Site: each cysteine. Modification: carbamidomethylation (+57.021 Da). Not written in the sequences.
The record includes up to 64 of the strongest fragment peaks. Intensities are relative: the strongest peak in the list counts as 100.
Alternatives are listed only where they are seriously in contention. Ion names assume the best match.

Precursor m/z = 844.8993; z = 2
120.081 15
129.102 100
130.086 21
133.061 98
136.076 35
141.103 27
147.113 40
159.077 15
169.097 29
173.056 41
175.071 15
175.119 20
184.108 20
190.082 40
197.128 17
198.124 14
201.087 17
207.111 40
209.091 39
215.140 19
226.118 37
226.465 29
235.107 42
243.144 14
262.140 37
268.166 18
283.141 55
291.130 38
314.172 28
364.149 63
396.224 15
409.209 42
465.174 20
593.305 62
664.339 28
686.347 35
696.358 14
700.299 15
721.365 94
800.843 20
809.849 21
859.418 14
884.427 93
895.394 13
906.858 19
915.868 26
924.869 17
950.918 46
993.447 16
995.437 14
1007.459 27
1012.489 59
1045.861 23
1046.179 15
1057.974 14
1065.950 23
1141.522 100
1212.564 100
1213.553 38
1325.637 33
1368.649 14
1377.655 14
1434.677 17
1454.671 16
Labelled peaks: 175.119 y1 +R, 593.305 y5, 664.339 y6 +A, 721.365 y7 +G, 884.427 y8 +Y, 1012.489 y9 +Q, 1141.522 y10 +E, 1212.564 y11 +A, 1325.637 y12 +L, 1454.671 y13 +E, 235.107 b2 +YA, 364.149 b3 +E, 1007.459 b9-H2O, 207.111 a2, 226.118 internal GAP, 314.172 internal AEL, 136.076 immonium Y
Proposed sequence: YAELAEQYGAPSYAR
Estimated confidence: almost certain, 99%
Modified residues: none | Chemical formula: C76H109N19O25 | Monoisotopic mass: 1687.7842 Da | Precursor error: -0.1 ppm | Matched intensity: 41% | Bonds covered: 10 of 14 | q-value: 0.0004 | Residues whose order the peaks leave open: Y1-A2, P11-A14

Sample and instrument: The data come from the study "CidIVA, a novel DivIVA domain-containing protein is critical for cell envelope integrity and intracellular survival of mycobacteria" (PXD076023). Conditions of this sample: organism: Mycobacterium smegmatis; material: cell lysate immunoprecipitate; treatment: anti-FLAG pull-down; time: 12 h growth. Proteolysis was carried out with trypsin. Spectra were acquired by HCD fragmentation; the instrument was orbitrap.